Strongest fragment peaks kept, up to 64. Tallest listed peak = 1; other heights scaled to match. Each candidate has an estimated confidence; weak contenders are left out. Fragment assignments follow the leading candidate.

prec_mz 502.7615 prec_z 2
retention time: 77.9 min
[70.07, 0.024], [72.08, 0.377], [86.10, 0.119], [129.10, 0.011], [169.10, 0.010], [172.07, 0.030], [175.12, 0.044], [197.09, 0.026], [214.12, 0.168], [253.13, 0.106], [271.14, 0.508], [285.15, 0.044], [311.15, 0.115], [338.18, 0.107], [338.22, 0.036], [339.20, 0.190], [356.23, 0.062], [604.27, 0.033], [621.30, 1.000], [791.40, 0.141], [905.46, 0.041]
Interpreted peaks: 175.12 y1+; 338.18 y2+; 621.30 y5+; 311.15 y5++; 791.40 y7+; 214.12 b2+; 271.14 b3+; 604.27 y5-NH3+; 197.09 b2-NH3+; 253.13 b3-H2O+; 172.07 internal-NG; 285.15 internal-NGL; 70.07 imm. P; 72.08 imm. V; 86.10 imm. L/I
Proposed peptides:
1. VNGLPGEYR (very strong, 99%)
Mods: none
Chemical formula: C44H69N13O14
Calculated mass: 1003.5087 Da
Error: -0.2 ppm
Intensity explained: 89%
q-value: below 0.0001
Protein match: Carbohydrate-selective porin (oprB-I, Q88P34)
Protein's organism: Pseudomonas putida
Order taken from the database: V1-N2, P5-E7

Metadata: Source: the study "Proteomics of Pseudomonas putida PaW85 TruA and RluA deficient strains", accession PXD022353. The sample analysed here came from Pseudomonas putida KT2440. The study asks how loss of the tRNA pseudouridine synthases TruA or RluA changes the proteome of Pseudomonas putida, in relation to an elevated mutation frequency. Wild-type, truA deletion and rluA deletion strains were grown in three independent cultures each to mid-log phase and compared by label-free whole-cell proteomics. Sample conditions: strain: PaW85 (KT2440 isogenic); material: whole cells; genotype: wild type; medium: M9 glucose + casamino acids; time: mid-log phase. The digestion used trypsin. Instrument = LTQ Orbitrap XL.